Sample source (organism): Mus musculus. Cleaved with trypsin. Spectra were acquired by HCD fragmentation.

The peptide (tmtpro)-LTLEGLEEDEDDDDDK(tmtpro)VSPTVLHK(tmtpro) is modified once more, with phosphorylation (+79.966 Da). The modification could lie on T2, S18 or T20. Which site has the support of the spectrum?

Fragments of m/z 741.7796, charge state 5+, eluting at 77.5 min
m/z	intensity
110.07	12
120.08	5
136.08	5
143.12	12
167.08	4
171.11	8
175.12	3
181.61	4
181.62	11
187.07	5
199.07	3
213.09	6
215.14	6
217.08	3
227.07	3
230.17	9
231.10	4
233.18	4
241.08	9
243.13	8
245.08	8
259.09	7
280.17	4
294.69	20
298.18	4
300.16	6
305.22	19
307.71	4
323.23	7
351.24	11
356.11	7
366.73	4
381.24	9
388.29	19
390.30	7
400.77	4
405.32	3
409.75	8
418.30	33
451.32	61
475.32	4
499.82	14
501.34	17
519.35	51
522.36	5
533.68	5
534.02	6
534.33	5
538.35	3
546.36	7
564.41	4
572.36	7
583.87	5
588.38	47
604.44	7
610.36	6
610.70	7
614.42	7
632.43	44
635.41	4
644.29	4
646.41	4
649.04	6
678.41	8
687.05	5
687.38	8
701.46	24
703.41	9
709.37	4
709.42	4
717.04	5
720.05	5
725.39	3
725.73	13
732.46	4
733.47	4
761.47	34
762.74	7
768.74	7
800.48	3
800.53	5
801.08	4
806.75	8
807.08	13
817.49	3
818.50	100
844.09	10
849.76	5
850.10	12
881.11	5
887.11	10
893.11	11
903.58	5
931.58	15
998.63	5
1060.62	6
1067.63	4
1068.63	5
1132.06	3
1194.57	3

It is S18, and not T20, that fits y(6)^2 at 499.82 and y(6) at 998.63. Checked against b(2) at 519.35, b(3) at 632.43 and b(5) at 818.50: S18 fits, no fit for T2. Position of the modification: S18. Written out: (tmtpro)-LTLEGLEEDEDDDDDK(tmtpro)VS(ph)PTVLHK(tmtpro).

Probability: 99%
Identified fragments: 110.07 H immonium | 143.12 internal-GL-CO | 171.11 internal-GL | 187.07 internal-EG | 215.14 internal-TL | 217.08 internal-ED-CO | 227.07 internal-ED-H2O | 231.10 internal-EE-CO | 241.08 internal-EE-H2O | 243.13 internal-LE | 245.08 internal-ED | 259.09 internal-EE | 280.17 internal-PTV-H2O | 294.69 y(2)^2 | 298.18 internal-PTV | 300.16 internal-LEG | 305.22 intact tag | 351.24 y(3)^2 | 390.30 a(1) | 400.77 y(4)^2 | 418.30 b(1) | 451.32 y(1) | 499.82 y(6)^2 | 501.34 b(2)-H2O | 519.35 b(2) | 534.33 y(7)-H3PO4^2 | 583.87 y(8)-H3PO4^2 | 588.38 y(2) | 604.44 a(3) | 614.42 b(3)-H2O | 632.43 b(3) | 701.46 y(3) | 761.47 b(4) | 800.48 b(5)-H2O | 800.53 y(4) | 818.50 b(5) | 903.58 a(6) | 931.58 b(6) | 998.63 y(6) | 1060.62 b(7)